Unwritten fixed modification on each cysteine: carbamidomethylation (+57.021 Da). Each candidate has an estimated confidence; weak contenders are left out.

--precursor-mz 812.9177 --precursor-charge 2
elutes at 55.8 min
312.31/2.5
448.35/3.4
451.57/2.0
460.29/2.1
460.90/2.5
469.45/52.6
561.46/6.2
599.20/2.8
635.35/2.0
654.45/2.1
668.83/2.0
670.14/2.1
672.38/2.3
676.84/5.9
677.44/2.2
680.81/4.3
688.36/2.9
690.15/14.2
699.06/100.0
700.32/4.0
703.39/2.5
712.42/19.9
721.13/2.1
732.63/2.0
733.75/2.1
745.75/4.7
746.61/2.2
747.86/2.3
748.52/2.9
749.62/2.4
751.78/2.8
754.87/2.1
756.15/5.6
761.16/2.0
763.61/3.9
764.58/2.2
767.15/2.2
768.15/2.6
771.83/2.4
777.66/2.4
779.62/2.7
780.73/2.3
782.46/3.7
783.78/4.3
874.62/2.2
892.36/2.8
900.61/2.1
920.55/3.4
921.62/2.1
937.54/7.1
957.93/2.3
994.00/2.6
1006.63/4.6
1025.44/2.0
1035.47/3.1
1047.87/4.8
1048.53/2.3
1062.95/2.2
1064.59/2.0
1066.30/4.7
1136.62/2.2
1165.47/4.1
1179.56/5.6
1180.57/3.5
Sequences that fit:
1) LDTVGSDGYRLSVSR (confidence 99%)
Elemental formula: C68H113N21O25
Error: -0.5 ppm
Bond coverage: 4 of 14
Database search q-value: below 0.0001
Order not shown by the fragments: L1-D2, T3-D7, G8-R10, S12-R15
Annotated peaks: 312.31 (b3-H2O) | 448.35 (y4) | 469.45 (y8++) | 561.46 (y5) | 688.36 (b7) | 690.15 (y13-H2O++) | 699.06 (y13++) | 920.55 (y8-NH3) | 921.62 (y8-NH3 isotope) | 937.54 (y8) | 1064.59 (b10)

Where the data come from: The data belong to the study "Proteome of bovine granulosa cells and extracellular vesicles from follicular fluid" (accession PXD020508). Taxonomy: Bos taurus. The sample: material: follicular fluid extracellular vesicles; setting: small antral follicles 3-6 mm; extract: SDS-PAGE 10 bands, in-gel trypsin digest. The proteins had been digested by trypsin. The measurements were made on LTQ Orbitrap Velos. MS2 resolution: low (0.5 m/z tolerance).